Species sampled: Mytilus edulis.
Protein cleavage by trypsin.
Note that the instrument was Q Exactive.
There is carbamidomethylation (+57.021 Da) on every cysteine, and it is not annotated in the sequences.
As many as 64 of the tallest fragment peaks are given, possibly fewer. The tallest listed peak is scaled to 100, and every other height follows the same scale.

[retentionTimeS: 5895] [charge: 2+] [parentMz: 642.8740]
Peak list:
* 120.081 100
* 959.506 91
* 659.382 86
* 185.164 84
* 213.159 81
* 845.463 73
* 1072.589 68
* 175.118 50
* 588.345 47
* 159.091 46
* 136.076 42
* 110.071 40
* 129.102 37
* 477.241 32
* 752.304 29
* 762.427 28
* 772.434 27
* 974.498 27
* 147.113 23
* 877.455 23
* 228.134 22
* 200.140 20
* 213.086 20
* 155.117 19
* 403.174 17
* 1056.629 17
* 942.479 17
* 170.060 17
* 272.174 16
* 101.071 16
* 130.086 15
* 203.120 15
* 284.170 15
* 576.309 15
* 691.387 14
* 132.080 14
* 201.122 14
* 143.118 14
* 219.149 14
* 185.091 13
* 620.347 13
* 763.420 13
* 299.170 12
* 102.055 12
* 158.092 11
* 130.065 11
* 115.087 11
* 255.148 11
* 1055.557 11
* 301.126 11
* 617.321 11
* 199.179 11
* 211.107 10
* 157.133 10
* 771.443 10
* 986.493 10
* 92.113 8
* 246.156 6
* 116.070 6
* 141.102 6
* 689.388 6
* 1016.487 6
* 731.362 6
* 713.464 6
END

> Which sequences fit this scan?
VLLNWATQIAR (high, 99%)

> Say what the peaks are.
{"175.118": "y1", "246.156": "y2", "588.345": "y5", "659.382": "y6", "845.463": "y7", "959.506": "y8", "1072.589": "y9", "213.159": "b2", "158.092": "y1-NH3", "942.479": "y8-NH3", "1055.557": "y9-NH3", "185.164": "a2", "200.140": "int LN-CO", "228.134": "int LN", "301.126": "int NW", "101.071": "immonium Q", "159.091": "immonium W"}

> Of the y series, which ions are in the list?
y1, y2, y5, y6, y7, y8 and y9.

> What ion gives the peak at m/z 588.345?
m/z 588.345 = y5; the last 5 residues (TQIAR), charge 1+.